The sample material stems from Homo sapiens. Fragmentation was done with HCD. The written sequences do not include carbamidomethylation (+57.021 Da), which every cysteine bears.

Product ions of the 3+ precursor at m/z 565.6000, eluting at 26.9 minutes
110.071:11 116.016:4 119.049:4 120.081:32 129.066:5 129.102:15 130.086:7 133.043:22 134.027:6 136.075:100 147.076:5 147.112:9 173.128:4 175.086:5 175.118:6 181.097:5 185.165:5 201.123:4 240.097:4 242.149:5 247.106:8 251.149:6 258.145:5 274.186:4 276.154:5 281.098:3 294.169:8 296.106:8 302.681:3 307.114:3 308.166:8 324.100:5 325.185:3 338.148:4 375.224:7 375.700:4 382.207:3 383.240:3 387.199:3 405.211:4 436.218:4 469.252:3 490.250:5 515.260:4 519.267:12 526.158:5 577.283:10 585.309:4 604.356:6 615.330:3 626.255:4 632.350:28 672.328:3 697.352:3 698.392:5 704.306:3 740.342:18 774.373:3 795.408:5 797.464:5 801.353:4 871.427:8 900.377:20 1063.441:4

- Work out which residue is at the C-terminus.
  K (lysine).

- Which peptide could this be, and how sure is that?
  IHGPNLYCYSDVEK (prob. 0.99)

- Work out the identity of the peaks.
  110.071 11 imm H
116.016 4 unknown
119.049 4 unknown
120.081 32 unknown
129.066 5 unknown
129.102 15 y(1)-H2O+
130.086 7 y(1)-NH3+
133.043 22 imm C(cam)
134.027 6 unknown
136.075 100 imm Y
147.076 5 unknown
147.112 9 y(1)+
173.128 4 unknown
175.086 5 unknown
175.118 6 unknown
181.097 5 unknown
185.165 5 unknown
201.123 4 unknown
240.097 4 unknown
242.149 5 unknown
247.106 8 unknown
251.149 6 b(2)+
258.145 5 y(2)-H2O+
274.186 4 unknown
276.154 5 y(2)+
281.098 3 unknown
294.169 8 unknown
296.106 8 YC-CO internal
302.681 3 unknown
307.114 3 unknown
308.166 8 b(3)+
324.100 5 YC internal
325.185 3 PNL internal
338.148 4 unknown
375.224 7 y(3)+
375.700 4 unknown
382.207 3 GPNL internal
383.240 3 unknown
387.199 3 unknown
405.211 4 unknown
436.218 4 unknown
469.252 3 unknown
490.250 5 y(4)+
515.260 4 unknown
519.267 12 b(5)+
526.158 5 CYSD internal
577.283 10 y(5)+
585.309 4 unknown
604.356 6 a(6)+
615.330 3 b(6)-NH3+
626.255 4 unknown
632.350 28 b(6)+
672.328 3 unknown
697.352 3 unknown
698.392 5 unknown
704.306 3 unknown
740.342 18 y(6)+
774.373 3 unknown
795.408 5 b(7)+
797.464 5 unknown
801.353 4 unknown
871.427 8 unknown
900.377 20 y(7)+
1063.441 4 y(8)+
Likely co-fragmented peptide: HQYDGSIVVIQNPAR [z=3] - 175.118 y(1)+ | 585.309 y(5)+ | 698.392 y(6)+ | 797.464 y(7)+ | 801.353 b(7)+